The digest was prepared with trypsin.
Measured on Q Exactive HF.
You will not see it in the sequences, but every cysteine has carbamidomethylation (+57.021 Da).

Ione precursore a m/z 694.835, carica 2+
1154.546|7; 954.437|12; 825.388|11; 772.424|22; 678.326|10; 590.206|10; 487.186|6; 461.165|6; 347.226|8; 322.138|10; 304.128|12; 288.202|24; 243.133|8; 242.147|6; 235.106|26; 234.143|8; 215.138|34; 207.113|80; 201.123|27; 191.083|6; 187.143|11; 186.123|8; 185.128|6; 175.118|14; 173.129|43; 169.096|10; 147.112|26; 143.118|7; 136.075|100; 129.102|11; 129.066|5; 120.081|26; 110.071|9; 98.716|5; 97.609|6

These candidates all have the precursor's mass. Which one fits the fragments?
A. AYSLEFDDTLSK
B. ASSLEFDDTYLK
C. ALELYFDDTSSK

A.

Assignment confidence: firm, 99%
Fragment annotation: 120.081 is F immonium | 129.102 is y1-H2O | 136.075 is Y immonium | 147.112 is y1 | 173.129 is SL-CO internal | 187.143 is TL-CO internal | 201.123 is SL internal | 207.113 is a2 | 215.138 is TL internal | 234.143 is y2 | 235.106 is b2 | 243.133 is LE internal | 304.128 is b3-H2O | 322.138 is b3 | 347.226 is y3 | 678.326 is y6 | 825.388 is y7 | 954.437 is y8 | 1154.546 is y10